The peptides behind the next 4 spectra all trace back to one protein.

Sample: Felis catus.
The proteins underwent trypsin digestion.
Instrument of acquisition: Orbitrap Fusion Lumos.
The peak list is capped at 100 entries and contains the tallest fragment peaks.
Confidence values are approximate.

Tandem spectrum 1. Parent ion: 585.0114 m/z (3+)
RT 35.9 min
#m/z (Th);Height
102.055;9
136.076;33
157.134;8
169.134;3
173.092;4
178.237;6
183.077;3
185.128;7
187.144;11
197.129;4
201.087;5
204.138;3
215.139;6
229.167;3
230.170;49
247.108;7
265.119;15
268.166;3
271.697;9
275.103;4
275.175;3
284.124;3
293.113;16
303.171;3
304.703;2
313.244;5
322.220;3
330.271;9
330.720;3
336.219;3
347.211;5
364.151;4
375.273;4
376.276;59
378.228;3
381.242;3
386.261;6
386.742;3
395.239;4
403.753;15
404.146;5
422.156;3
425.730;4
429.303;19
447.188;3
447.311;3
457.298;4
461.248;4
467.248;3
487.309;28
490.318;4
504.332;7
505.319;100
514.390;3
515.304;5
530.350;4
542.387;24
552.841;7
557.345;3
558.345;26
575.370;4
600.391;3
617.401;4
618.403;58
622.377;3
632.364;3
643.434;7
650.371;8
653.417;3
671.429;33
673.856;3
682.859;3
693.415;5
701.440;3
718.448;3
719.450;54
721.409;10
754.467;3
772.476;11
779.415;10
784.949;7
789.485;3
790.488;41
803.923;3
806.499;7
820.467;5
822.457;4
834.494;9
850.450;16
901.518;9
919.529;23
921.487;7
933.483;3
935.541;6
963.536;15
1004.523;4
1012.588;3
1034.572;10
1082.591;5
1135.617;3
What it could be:
#1 LAK[TMT6plex]EYEATLEK[TMT6plex] | almost certain
Interpreted peaks:
  102.055 immonium E
  136.076 immonium Y
  157.134 a2
  173.092 int. AT
  183.077 int. EA-H2O
  185.128 b2
  187.144 int. TL-CO
  197.129 int. TL-H2O
  201.087 int. EA
  215.139 int. TL
  230.170 tag ion
  265.119 int. EY-CO
  271.697 b3++
  275.103 int. EY-H2O
  293.113 int. EY
  336.219 b4++
  364.151 int. YEA
  376.276 y1
  386.742 y5-H2O++
  404.146 int. EYE-H2O
  422.156 int. EYE
  429.303 int. AK[TMT6plex]
  487.309 y2-H2O
  505.319 y2
  514.390 a3
  542.387 b3
  558.345 int. AK[TMT6plex]E
  600.391 y3-H2O
  618.403 y3
  632.364 int. K[TMT6plex]EY-H2O
  643.434 a4
  650.371 int. K[TMT6plex]EY
  653.417 b4-H2O
  671.429 b4
  701.440 y4-H2O
  719.450 y4
  721.409 int. AK[TMT6plex]EY
  772.476 y5-H2O
  779.415 int. K[TMT6plex]EYE
  784.949 y9++
  790.488 y5
  806.499 a5
  820.467 y10++
  834.494 b5
  901.518 y6-H2O
  919.529 y6
  935.541 a6
  963.536 b6
  1034.572 b7
  1082.591 y7
  1135.617 b8

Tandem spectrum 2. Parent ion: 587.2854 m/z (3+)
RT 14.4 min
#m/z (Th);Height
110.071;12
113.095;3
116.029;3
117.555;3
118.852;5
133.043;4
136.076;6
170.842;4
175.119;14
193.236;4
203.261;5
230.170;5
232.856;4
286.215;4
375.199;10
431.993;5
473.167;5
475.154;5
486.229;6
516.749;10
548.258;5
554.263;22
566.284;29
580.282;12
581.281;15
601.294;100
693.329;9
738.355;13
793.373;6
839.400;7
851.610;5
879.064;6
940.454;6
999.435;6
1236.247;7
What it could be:
#1 VGSK[TMT6plex]C[Carbamidomethyl]C[Carbamidomethyl]THPEAER | almost certain
Interpreted peaks:
  110.071 immonium H
  133.043 immonium C(cam)
  175.119 y1
  230.170 tag ion
  375.199 y3
  486.229 y4-H2O
  554.263 y12+++
  580.282 b8++
  581.281 precursor-H2O+++
  601.294 y5
  693.329 b10++
  738.355 y6
  793.373 b12++
  839.400 y7
  999.435 y8

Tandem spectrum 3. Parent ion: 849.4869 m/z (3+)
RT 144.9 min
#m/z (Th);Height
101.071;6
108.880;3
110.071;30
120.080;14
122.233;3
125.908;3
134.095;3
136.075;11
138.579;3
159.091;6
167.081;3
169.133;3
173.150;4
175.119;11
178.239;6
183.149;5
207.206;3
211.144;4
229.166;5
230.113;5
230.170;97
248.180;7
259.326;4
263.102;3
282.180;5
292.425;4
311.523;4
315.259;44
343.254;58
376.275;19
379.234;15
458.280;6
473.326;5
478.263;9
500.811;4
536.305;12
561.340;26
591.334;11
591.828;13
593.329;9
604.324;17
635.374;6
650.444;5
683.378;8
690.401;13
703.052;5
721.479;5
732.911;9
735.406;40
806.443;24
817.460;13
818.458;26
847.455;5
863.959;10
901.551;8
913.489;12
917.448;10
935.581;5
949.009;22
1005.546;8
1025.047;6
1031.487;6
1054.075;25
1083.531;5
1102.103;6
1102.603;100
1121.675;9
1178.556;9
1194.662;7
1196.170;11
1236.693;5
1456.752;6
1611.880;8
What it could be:
#1 [TMT6plex]-LPPLAVDFVEDK[TMT6plex]EVC[Carbamidomethyl]K[TMT6plex] | almost certain
Interpreted peaks:
  120.080 immonium F
  183.149 int. PL-CO
  211.144 int. PL
  230.170 tag ion
  263.102 int. DF
  282.180 int. PLA
  315.259 a1
  343.254 b1
  376.275 y1
  379.234 int. PPLA
  536.305 y2
  561.340 y5++
  593.329 int. PPLAVD
  635.374 y3
  650.444 b4
  683.378 y7++
  703.052 y14+++
  721.479 b5
  732.911 y8++
  735.406 y15+++
  806.443 y9++
  863.959 y10++
  913.489 y11++
  935.581 b7
  949.009 y12++
  1005.546 y13++
  1054.075 y14++
  1102.603 y15++
  1121.675 y5
  1236.693 y6
  1611.880 y9

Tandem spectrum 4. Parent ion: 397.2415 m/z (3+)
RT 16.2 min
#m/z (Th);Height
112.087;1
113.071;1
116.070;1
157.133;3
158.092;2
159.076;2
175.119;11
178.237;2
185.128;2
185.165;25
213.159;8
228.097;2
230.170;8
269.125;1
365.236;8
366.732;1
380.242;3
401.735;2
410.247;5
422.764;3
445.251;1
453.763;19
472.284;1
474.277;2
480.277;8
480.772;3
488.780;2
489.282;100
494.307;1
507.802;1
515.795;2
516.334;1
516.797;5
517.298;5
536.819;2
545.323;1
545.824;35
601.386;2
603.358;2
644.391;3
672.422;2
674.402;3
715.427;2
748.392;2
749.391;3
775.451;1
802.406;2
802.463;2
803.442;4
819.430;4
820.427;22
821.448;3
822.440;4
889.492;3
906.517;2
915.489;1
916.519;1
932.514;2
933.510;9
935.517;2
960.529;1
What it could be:
#1 VLASSAK[TMT6plex]ER | almost certain
Interpreted peaks:
  112.087 immonium R-NH3
  157.133 int. LA-CO
  158.092 y1-NH3
  159.076 int. AS
  175.119 y1
  185.128 int. LA
  185.165 a2
  213.159 b2
  230.170 tag ion
  366.732 y4++
  401.735 y5-NH3++
  410.247 y5++
  445.251 y6-NH3++
  453.763 y6++
  480.277 y7-H2O++
  480.772 y7-NH3++
  489.282 y7++
  516.334 int. SAK[TMT6plex]
  536.819 y8-H2O++
  545.824 y8++
  644.391 y3-NH3
  715.427 y4-NH3
  802.463 y5-NH3
  889.492 y6-NH3
  906.517 y6
  960.529 y7-NH3

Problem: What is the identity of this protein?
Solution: Albumin (ALB, P49064).

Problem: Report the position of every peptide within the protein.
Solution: VLASSAKER (213-221), LPPLAVDFVEDKEVCK (326-341), LAKEYEATLEK (373-383), VGSKCCTHPEAER (457-469).

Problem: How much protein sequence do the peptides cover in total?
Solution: Of 608 residues, they cover 49 (8%).